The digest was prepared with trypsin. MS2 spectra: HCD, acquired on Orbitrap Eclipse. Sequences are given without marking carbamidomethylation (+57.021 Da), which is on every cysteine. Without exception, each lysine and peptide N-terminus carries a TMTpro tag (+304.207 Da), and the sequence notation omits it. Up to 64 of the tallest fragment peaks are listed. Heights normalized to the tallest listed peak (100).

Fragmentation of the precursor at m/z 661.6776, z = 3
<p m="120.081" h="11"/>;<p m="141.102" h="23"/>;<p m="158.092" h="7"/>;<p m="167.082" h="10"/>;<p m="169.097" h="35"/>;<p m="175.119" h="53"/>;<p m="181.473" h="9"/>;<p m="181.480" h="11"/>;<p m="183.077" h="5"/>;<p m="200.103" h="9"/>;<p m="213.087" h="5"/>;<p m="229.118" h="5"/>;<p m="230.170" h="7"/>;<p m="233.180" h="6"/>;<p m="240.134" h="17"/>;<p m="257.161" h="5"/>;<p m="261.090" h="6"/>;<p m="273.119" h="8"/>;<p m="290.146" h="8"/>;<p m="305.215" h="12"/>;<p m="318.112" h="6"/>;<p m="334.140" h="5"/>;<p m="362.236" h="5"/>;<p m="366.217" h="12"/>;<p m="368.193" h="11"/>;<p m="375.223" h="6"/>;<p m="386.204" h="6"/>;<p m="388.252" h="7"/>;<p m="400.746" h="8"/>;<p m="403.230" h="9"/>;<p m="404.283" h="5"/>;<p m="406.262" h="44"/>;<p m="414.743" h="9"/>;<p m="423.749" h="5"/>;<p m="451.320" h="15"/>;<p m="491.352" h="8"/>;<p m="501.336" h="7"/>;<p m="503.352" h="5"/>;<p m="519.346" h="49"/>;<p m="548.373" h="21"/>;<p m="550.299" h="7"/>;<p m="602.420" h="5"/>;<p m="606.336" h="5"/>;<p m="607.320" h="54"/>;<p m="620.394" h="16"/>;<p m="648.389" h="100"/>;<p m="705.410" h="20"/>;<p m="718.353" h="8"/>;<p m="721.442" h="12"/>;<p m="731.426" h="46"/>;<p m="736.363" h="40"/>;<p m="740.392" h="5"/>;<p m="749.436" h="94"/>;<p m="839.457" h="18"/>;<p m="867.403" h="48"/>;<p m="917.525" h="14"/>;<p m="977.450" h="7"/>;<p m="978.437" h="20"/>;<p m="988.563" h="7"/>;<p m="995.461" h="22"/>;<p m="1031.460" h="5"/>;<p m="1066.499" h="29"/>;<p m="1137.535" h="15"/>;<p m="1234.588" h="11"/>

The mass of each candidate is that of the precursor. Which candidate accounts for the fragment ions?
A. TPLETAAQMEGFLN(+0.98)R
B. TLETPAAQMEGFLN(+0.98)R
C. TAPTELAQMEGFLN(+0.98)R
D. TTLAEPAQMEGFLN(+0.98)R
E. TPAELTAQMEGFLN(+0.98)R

Answer: B

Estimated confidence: firm, 99%
Assigned peaks:
- 648.389: b3
- 749.436: b4
- 607.320: y5
- 175.119: y1
- 519.346: b2
- 867.403: y7
- 731.426: b4-H2O
- 406.262: b1
- 736.363: y6
- 169.097: int(PA)
- 1066.499: y9
- 141.102: int(PA-CO)
- 995.461: y8
- 978.437: y8-NH3
- 240.134: int(PAA)
- 620.394: a3
- 1137.535: y10
- 917.525: b6
- 305.215: cleaved tag
- 721.442: a4
- 1234.588: y11
- 368.193: int(PAAQ)
- 120.081: imm F
- 403.230: y3
- 200.103: int(AQ)
- 273.119: y2-NH3
- 718.353: y6-H2O
- 290.146: y2
- 491.352: a2
- 988.563: b7
- 977.450: y8-H2O
- 501.336: b2-H2O
- 158.092: y1-NH3
- 550.299: y4
- 386.204: y3-NH3
- 318.112: int(MEG)
- 261.090: int(ME)
- 334.140: int(EGF)
- 229.118: int(LN(+0.98))